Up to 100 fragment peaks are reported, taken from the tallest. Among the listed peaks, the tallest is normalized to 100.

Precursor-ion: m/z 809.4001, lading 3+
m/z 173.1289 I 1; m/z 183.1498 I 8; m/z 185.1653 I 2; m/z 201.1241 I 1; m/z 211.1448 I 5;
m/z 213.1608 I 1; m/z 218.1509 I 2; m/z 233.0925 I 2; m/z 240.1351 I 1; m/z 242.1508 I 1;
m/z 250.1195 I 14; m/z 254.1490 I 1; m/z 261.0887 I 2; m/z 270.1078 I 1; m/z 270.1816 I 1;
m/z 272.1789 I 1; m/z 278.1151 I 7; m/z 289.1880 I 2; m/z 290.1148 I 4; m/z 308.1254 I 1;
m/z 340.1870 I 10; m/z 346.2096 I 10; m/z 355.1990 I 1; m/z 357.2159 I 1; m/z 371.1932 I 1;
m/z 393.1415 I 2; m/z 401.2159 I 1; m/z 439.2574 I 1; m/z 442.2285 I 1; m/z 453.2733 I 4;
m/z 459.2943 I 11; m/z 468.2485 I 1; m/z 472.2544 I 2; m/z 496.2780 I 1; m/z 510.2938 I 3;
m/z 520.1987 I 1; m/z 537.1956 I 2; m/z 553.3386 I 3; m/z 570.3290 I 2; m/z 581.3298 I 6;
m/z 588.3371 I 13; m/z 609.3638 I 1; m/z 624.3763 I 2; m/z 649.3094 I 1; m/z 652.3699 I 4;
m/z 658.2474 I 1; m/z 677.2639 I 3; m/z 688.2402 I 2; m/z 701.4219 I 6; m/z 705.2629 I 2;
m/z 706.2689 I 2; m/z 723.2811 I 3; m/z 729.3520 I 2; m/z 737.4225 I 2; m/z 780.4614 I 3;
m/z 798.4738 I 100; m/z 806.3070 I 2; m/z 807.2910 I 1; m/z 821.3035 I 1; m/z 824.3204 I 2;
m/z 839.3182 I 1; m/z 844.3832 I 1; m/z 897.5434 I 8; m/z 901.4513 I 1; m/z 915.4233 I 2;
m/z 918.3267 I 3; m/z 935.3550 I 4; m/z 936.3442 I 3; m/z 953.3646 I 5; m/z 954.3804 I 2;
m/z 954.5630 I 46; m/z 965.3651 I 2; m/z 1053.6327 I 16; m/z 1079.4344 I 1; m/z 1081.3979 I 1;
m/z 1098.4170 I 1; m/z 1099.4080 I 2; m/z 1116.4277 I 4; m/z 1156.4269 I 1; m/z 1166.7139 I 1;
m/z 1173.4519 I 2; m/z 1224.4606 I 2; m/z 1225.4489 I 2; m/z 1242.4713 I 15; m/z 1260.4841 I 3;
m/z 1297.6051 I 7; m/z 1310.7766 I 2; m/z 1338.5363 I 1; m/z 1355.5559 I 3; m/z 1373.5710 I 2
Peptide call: NYDGSWTEYGSLVGVPIELGAAK, probability 0.99
Elemental formula: C110H164N26O36
Calculated mass: 2425.1802 Da
Explained intensity: 85%
From protein: Sulfurtransferase (SRIMR7_16605, A0ABY3Z0J4)
Residues: 259-281
Measured neutral mass: 2425.178 Da
Order not shown by the fragments: N1-Y2, G4-S5, A22-K23
Fragment ions:
  218.15 y2
  289.19 y3
  346.21 y4
  459.29 y5
  588.34 y6
  701.42 y7
  798.47 y8
  897.54 y9
  954.56 y10
  1053.63 y11
  1166.71 y12
  1310.78 y14
  737.42 y15++
  278.12 b2
  393.14 b3
  537.20 b5
  723.28 b6
  824.32 b7
  953.36 b8
  1116.43 b9
  1173.45 b10
  1260.48 b11
  1373.57 b12
  201.12 y2-NH3
  570.33 y6-H2O
  780.46 y8-H2O
  261.09 b2-NH3
  705.26 b6-H2O
  806.31 b7-H2O
  807.29 b7-NH3
  935.36 b8-H2O
  936.34 b8-NH3
  1098.42 b9-H2O
  1099.41 b9-NH3
  1156.43 b10-NH3
  1242.47 b11-H2O
  1355.56 b12-H2O
  250.12 a2
  183.15 internal PI-CO
  185.17 internal LV-CO
  211.14 internal PI
  213.16 internal LV
  242.15 internal LGA
  254.15 internal GVP
  270.18 internal LVG
  290.11 internal YGS-H2O
  308.13 internal YGS
  340.19 internal PIE
  357.22 internal GSLV
  371.19 internal ELGA
  439.26 internal VPIE
  453.27 internal PIEL
  510.29 internal PIELG
  581.33 internal PIELGA

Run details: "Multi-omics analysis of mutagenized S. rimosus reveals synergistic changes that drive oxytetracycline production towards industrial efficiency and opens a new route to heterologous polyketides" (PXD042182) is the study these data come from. The biological material was derived from Streptomyces rimosus subsp. rimosus. Recorded for this sample: material: cells. Digested with trypsin. These spectra were measured on Q Exactive HF. Multiply charged fragments may be listed at their singly charged m/z, since the data were charge-deconvoluted.